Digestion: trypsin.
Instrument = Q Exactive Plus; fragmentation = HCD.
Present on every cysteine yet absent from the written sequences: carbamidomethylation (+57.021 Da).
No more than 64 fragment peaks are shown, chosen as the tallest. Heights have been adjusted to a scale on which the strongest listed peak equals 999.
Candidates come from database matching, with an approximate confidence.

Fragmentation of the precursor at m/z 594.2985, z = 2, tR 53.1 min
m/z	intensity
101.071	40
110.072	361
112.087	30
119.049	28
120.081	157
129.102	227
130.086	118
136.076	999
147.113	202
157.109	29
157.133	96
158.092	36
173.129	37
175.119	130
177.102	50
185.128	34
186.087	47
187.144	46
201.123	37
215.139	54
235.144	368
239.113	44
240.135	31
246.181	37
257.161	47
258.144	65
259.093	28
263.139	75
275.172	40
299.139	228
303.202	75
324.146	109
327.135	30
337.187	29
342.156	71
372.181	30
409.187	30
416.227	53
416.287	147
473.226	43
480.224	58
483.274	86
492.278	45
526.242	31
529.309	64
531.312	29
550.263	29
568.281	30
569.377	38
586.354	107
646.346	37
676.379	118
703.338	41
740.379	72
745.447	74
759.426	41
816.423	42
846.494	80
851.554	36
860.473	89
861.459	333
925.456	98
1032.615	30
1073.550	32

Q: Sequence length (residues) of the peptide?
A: It has 10 residues.

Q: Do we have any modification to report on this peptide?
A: Affirmative: oxidation on M9.

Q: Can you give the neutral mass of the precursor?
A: With 1.00728 as the proton mass, (m/z − 1.00728) × 2 = 1186.582 Da.

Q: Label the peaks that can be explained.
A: immonium Q (101.071) | immonium R-NH3 (112.087) | immonium F (120.081) | immonium Y (136.076) | y1-H2O (157.109) | y1-NH3 (158.092) | y1 (175.119) | a2 (235.144) | b2 (263.139) | y3 (409.187) | y4-CH4SO (416.227) | y4 (480.224) | y5-CH4SO (529.309) | y6-CH4SO (676.379) | y6 (740.379) | y8-CH4SO (861.459) | y8 (925.456)

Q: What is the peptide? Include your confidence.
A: YVGQFLASM[Oxidation]R
How sure: 0.95
Close rivals: none

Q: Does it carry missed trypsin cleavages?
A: Missed cleavages: none.

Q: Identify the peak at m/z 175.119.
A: Ion: y1. m/z: 175.119. Corresponds to the last residue (R), charge 1+.

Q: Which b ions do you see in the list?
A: b2.